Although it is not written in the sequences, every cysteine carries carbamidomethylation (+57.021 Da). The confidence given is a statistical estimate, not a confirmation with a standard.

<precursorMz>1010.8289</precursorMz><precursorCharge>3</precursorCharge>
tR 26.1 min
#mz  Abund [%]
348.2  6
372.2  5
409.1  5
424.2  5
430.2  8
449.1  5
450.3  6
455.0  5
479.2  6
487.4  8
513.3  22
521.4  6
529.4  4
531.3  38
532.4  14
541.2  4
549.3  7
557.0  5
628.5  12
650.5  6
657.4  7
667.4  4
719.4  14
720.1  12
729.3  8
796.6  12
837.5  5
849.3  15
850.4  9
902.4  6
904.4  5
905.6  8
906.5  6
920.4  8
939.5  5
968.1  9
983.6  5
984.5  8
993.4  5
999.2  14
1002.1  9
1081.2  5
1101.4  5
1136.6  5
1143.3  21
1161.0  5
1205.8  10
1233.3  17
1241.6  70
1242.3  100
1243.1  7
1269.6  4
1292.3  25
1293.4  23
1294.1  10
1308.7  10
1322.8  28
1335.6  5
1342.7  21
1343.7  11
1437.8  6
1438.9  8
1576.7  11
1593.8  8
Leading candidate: ASGMTTPTPSASASSSATPAPAAKPTQSTSPGK
Reliability: 90%
Mods: none; Error: +1.2 ppm; Matched intensity: 35%; Protein: Probable endolytic peptidoglycan transglycosylase RlpA (rlpA, U1FE69); Residues: 272-304; Species: Cutibacterium granulosum; Residues whose order the peaks leave open: A1-M4, P7-S15, S16-T18, P19-A20, P21-K24, P25-K33
Annotation: 1241.6 y27++, 531.3 b6-H2O+, 1292.3 y28++, 1342.7 y29++, 849.3 y18++, 532.4 b6-H2O+ M+1, 719.4 y15++ or a8+, 796.6 y17-H2O++, 1593.8 b18+, 729.3 b8-H2O+, 430.2 b5-H2O+, 984.5 b11-H2O+, 549.3 b6+, 902.4 y9+, 1437.8 y15+, 1269.6 y13+

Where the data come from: Derived from Cutibacterium granulosum DSM 20700. Digest: trypsin. Peptides were fragmented with CID and the spectra were recorded on Orbitrap Fusion Lumos. Fragment m/z values are accurate only to about 0.5.